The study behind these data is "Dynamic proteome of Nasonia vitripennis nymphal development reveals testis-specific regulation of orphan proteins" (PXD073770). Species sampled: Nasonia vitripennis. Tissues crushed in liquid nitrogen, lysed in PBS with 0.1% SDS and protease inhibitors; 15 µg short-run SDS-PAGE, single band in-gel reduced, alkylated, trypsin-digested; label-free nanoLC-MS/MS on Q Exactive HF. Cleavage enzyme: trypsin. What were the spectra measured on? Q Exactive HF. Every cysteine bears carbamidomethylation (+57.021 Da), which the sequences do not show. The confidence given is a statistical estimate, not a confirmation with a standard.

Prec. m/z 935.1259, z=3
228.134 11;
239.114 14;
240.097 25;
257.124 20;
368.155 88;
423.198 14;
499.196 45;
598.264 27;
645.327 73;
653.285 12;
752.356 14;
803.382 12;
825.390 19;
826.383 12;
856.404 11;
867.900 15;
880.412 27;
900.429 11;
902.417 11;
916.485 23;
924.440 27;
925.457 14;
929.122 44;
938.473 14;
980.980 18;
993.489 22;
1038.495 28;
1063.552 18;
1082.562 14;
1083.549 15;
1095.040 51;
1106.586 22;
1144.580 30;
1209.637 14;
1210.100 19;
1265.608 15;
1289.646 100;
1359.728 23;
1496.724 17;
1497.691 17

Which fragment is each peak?
916.485 is y8 | 1063.552 is y9 | 1289.646 is y11 | 645.327 is y11²⁺ | 803.382 is y14²⁺ | 867.900 is y15²⁺ | 924.440 is y16²⁺ | 980.980 is y17²⁺ | 1038.495 is y18²⁺ | 1095.040 is y19²⁺ | 1144.580 is y20²⁺ | 1210.100 is y21²⁺ | 257.124 is b2 | 1265.608 is y22-NH3²⁺ | 239.114 is b2-H2O | 240.097 is b2-NH3 | 368.155 is b3-NH3 | 499.196 is b4-NH3 | 598.264 is b5-NH3 | 825.390 is b7-H2O | 826.383 is b7-NH3 | 938.473 is b8-H2O | 1497.691 is b13-NH3 | 929.122 is precursor-H2O³⁺

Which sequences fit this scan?
QQQMVLDIIENSDPEFGAERDQIK (confidence 99%)

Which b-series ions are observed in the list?
b2.